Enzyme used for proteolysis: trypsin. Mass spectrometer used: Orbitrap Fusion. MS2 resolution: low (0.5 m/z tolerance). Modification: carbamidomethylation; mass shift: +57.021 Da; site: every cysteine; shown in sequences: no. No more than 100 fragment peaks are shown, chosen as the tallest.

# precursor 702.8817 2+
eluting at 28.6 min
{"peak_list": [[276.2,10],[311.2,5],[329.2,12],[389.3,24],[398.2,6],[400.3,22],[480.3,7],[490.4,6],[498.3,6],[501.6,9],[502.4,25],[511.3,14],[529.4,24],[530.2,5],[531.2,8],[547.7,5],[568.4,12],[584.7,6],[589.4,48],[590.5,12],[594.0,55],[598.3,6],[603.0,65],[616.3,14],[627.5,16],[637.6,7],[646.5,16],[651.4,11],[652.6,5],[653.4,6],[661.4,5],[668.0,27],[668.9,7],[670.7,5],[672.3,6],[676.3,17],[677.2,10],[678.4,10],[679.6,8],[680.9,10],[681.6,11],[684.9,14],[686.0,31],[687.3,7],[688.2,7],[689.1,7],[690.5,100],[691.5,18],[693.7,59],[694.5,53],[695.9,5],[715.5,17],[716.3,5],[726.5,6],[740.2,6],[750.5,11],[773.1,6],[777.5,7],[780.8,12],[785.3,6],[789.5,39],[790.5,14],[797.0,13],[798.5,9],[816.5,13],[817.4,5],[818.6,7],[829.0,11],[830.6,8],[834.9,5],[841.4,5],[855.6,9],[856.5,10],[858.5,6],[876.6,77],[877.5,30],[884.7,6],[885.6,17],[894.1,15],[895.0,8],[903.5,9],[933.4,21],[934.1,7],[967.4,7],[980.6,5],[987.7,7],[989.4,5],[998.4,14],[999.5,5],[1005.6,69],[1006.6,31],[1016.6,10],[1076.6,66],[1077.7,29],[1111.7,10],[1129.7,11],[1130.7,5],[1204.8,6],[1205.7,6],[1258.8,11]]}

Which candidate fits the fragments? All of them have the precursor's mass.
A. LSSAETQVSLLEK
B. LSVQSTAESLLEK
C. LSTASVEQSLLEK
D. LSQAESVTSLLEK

LSQAESVTSLLEK, choice D. The matched b and y ions number 13 for A, 15 for B, 13 for C and 22 for D.

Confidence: very high, 99%
Peak assignments: 276.2 -> y2 | 389.3 -> y3 | 502.4 -> y4 | 589.4 -> y5 | 690.5 -> y6 | 789.5 -> y7 | 876.6 -> y8 | 1005.6 -> y9 | 1076.6 -> y10 | 1204.8 -> y11 | 603.0 -> y11^2+ | 646.5 -> y12^2+ | 329.2 -> b3 | 400.3 -> b4 | 529.4 -> b5 | 616.3 -> b6 | 715.5 -> b7 | 816.5 -> b8 | 903.5 -> b9 | 1016.6 -> b10 | 1129.7 -> b11 | 1258.8 -> b12 | 858.5 -> y8-18 | 311.2 -> b3-18 | 511.3 -> b5-18 | 598.3 -> b6-18 | 798.5 -> b8-18 | 1111.7 -> b11-18 | 693.7 -> precursor-18^2+ | 530.2 -> b5 isotope | 590.5 -> y5 isotope | 691.5 -> y6 isotope | 790.5 -> y7 isotope | 817.4 -> b8 isotope | 877.5 -> y8 isotope | 1006.6 -> y9 isotope | 1077.7 -> y10 isotope | 1130.7 -> b11 isotope